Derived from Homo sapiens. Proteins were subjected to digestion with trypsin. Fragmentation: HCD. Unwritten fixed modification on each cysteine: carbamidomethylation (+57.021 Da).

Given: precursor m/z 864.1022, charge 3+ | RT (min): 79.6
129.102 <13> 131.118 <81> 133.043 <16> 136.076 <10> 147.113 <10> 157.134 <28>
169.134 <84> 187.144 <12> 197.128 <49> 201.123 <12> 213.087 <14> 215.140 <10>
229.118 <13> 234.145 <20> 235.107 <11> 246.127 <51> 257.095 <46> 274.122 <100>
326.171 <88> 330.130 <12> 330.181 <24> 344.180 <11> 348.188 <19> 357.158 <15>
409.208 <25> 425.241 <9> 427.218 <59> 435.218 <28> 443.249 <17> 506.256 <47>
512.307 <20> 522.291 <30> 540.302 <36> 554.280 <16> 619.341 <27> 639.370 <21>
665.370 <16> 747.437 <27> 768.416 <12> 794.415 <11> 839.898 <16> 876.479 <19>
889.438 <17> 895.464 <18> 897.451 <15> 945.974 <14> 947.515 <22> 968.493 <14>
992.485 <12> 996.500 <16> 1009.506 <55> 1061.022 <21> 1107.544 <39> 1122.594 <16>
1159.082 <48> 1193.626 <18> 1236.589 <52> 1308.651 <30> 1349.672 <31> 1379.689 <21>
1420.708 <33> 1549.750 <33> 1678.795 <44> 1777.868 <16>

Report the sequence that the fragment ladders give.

The precursor ion at m/z 864.1022 carries charge 3+, so its neutral mass is 2589.285 Da.

The y-ion series, read from the C-terminus, with a start of 19.018 (water plus a proton):
y1 147.113: +128.095 = K
y2 234.145: +87.032 = S
y3 348.188: +114.043 = N
y4 435.218: +87.030 = S
y5 506.256: +71.038 = A
y6 619.341: +113.085 = L/I
y7 747.437: +128.096 = K
y8 876.479: +129.042 = E
y9 947.515: +71.036 = A
y10 1107.544: +160.029 = C(+57.02)
y11 1236.589: +129.045 = perhaps E
y12 1349.672: +113.083 = L/I
y13 1420.708: +71.036 = A
y14 1549.750: +129.042 = E
y15 1678.795: +129.045 = E
y16 1777.868: +99.073 = V
Step from the last y ion to MH+: 812.42 = unidentified residues

Together the steps give [812.42]VEEAL[129.045]CAEKLASNSK, with each open stretch written as its mass. Leu and Ile weigh the same, so both are written L.

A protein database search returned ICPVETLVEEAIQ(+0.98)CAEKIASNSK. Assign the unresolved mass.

812.42 = IC(+57.02)PVETL (calculated 812.410)
129.045 = Q(+0.98) (calculated 129.043)
Whole peptide: calculated 2589.267 Da, measured 2589.285.

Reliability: strong, 90%
Labelled peaks: 129.102 (y1-H2O) | 133.043 (immonium C(cam)) | 147.113 (y1) | 169.134 (internal-PV-CO) | 187.144 (internal-TL-CO) | 197.128 (internal-PV) | 201.123 (internal-VE-CO) | 215.140 (internal-TL) | 229.118 (internal-VE) | 234.145 (y2) | 246.127 (a2) | 274.122 (b2) | 326.171 (internal-PVE) | 330.130 (internal-EEA) | 330.181 (y3-H2O) | 344.180 (internal-ETL) | 348.188 (y3) | 357.158 (internal-CPV) | 427.218 (internal-PVET) | 435.218 (y4) | 443.249 (internal-VETL) | 506.256 (y5) | 540.302 (internal-PVETL) | 554.280 (y10^2+) | 619.341 (y6) | 639.370 (internal-PVETLV) | 747.437 (y7) | 839.898 (y15^2+) | 876.479 (y8) | 889.438 (y16^2+) | 945.974 (y17^2+) | 947.515 (y9) | 996.500 (y18^2+) | 1061.022 (y19^2+) | 1107.544 (y10) | 1159.082 (y21^2+) | 1236.589 (y11) | 1349.672 (y12) | 1420.708 (y13) | 1549.750 (y14) | 1678.795 (y15) | 1777.868 (y16)